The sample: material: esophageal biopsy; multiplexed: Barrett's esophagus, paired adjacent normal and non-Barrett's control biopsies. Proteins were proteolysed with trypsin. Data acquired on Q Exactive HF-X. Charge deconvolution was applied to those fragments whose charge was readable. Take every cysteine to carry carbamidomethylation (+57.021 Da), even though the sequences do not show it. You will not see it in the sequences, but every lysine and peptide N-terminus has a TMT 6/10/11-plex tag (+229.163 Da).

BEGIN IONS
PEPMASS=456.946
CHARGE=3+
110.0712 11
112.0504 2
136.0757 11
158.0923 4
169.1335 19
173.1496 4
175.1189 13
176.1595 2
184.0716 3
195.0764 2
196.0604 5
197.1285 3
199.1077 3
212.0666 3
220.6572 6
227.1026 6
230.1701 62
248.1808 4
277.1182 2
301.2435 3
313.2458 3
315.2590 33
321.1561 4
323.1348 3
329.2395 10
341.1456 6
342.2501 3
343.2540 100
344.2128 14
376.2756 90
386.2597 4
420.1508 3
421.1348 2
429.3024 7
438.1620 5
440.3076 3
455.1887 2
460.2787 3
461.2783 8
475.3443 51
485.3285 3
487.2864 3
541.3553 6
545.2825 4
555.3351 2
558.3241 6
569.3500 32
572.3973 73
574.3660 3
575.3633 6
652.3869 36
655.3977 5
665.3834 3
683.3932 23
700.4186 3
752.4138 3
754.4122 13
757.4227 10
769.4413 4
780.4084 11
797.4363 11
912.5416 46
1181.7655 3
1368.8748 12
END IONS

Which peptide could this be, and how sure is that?
#1 IPENNPVK (very strong)

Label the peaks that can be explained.
  169.1335 PV-28 internal
  197.1285 PV internal
  199.1077 PE-28 internal
  227.1026 PE internal
  230.1701 cleaved tag
  315.2590 a1
  323.1348 PEN-18 internal
  341.1456 PEN internal
  343.2540 b1
  376.2756 y1
  440.3076 b2
  455.1887 PENN internal
  475.3443 y2
  541.3553 a3
  569.3500 b3
  572.3973 y3
  655.3977 a4
  665.3834 b4-18
  683.3932 b4
  769.4413 a5
  780.4084 b5-17
  797.4363 b5

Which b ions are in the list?
b1, b2, b3, b4 and b5.

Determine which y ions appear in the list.
y1, y2 and y3.

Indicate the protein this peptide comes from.
Junctional adhesion molecule A (F11R, Q9Y624), residues 40 to 47.